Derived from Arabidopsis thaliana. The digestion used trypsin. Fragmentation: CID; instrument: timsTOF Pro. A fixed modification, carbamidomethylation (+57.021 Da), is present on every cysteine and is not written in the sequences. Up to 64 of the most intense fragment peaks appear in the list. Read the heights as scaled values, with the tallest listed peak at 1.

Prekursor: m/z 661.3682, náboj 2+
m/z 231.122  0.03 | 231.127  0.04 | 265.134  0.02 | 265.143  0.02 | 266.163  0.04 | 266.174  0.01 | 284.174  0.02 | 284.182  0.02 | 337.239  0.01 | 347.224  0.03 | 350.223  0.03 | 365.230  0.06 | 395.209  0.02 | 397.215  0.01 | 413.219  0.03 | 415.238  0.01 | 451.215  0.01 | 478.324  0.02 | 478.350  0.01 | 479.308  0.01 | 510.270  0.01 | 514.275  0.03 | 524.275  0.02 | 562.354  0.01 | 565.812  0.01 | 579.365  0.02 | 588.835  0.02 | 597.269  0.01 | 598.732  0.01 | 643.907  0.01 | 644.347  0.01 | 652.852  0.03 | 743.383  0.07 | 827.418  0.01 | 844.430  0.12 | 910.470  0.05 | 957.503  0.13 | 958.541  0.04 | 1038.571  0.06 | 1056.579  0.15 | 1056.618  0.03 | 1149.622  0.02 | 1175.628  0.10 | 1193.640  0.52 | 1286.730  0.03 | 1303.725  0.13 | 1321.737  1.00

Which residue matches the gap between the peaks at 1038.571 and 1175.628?
Gap 137.057: histidine (H), residue mass 137.059.

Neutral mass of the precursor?
Result 1320.722 Da; calc: (m/z − 1.00728) × 2.

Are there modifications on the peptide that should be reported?
None to report.

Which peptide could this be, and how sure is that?
KHVITTQTEHK
Confidence in the match: very strong, 99%

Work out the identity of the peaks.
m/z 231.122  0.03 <?> | 231.127  0.04 <?> | 265.134  0.02 <?> | 265.143  0.02 <?> | 266.163  0.04 <b2> | 266.174  0.01 <?> | 284.174  0.02 <y2> | 284.182  0.02 <?> | 337.239  0.01 <a3> | 347.224  0.03 <b3-H2O> | 350.223  0.03 <internal HVI> | 365.230  0.06 <b3> | 395.209  0.02 <y3-H2O> | 397.215  0.01 <?> | 413.219  0.03 <y3> | 415.238  0.01 <?> | 451.215  0.01 <?> | 478.324  0.02 <b4> | 478.350  0.01 <?> | 479.308  0.01 <?> | 510.270  0.01 <?> | 514.275  0.03 <?> | 524.275  0.02 <?> | 562.354  0.01 <?> | 565.812  0.01 <?> | 579.365  0.02 <b5> | 588.835  0.02 <?> | 597.269  0.01 <?> | 598.732  0.01 <?> | 643.907  0.01 <?> | 644.347  0.01 <?> | 652.852  0.03 <precursor-NH3^2> | 743.383  0.07 <y6> | 827.418  0.01 <?> | 844.430  0.12 <y7> | 910.470  0.05 <?> | 957.503  0.13 <y8> | 958.541  0.04 <?> | 1038.571  0.06 <b9> | 1056.579  0.15 <y9> | 1056.618  0.03 <?> | 1149.622  0.02 <?> | 1175.628  0.10 <b10> | 1193.640  0.52 <y10> | 1286.730  0.03 <?> | 1303.725  0.13 <?> | 1321.737  1.00 <precursor>

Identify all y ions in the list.
y2, y3, y6, y7, y8, y9 and y10.